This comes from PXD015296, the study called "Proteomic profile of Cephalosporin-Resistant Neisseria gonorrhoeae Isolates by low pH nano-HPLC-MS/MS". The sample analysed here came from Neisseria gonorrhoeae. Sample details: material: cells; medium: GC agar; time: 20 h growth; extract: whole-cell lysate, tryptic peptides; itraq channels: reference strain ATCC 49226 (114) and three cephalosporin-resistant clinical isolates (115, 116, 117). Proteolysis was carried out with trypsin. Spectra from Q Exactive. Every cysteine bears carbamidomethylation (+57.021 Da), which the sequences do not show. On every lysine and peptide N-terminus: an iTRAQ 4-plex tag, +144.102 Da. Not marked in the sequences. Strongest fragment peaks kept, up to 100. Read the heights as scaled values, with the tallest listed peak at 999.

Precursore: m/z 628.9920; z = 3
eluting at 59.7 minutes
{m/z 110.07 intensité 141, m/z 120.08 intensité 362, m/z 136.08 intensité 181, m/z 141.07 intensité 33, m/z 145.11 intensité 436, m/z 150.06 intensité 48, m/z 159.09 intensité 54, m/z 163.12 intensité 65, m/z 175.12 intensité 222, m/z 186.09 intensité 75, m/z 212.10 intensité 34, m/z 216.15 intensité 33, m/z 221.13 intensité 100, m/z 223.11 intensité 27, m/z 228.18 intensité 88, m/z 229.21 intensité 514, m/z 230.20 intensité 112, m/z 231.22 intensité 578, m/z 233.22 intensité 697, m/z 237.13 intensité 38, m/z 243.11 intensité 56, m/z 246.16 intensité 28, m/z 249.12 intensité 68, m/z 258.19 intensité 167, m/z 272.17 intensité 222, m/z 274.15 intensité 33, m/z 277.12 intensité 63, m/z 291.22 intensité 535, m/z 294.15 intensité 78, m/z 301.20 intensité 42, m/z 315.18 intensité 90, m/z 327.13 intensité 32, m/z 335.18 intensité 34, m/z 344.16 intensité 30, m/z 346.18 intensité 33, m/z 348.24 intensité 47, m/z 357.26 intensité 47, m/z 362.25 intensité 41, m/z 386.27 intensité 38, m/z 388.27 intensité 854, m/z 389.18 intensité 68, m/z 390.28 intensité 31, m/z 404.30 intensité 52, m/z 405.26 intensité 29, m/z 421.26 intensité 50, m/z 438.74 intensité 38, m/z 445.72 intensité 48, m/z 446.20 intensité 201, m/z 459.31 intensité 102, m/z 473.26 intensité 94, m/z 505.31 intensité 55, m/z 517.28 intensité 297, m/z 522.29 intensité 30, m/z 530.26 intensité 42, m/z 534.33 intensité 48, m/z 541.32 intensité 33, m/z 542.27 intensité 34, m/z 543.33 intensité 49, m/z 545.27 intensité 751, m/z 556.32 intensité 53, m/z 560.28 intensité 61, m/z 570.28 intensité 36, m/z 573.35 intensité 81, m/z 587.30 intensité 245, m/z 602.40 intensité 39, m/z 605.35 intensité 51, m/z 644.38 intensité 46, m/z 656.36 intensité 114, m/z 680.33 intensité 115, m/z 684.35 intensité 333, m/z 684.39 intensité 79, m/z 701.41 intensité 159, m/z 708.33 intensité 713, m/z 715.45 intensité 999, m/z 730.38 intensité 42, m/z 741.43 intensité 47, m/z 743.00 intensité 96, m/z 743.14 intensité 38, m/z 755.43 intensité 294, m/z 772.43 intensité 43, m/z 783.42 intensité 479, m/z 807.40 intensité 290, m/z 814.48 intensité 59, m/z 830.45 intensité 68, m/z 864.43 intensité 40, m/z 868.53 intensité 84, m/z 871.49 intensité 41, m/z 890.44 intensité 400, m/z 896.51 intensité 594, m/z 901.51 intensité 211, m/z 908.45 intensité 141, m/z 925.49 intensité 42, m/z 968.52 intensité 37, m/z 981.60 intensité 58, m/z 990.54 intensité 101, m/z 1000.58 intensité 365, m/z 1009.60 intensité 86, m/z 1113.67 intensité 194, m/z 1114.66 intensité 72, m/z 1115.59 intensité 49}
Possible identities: {"EDGVYVTFEGANAPK": "very strong, 99%"}
Bonds covered: 14 of 14 | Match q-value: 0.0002 | Order not shown by the fragments: none
Fragment matches: {"388.27": "y2", "545.27": "b4", "708.33": "b5", "291.22": "y1", "145.11": "intact tag", "890.44": "b7-H2O", "120.08": "imm F", "517.28": "a4", "807.40": "b6", "446.20": "b3", "136.08": "imm Y", "701.41": "y6", "908.45": "b7", "459.31": "y3", "573.35": "y4", "684.39": "y6-NH3", "830.45": "y7", "389.18": "b2", "243.11": "GAN internal", "556.32": "y4-NH3", "644.38": "y5", "274.15": "b1", "246.16": "a1"}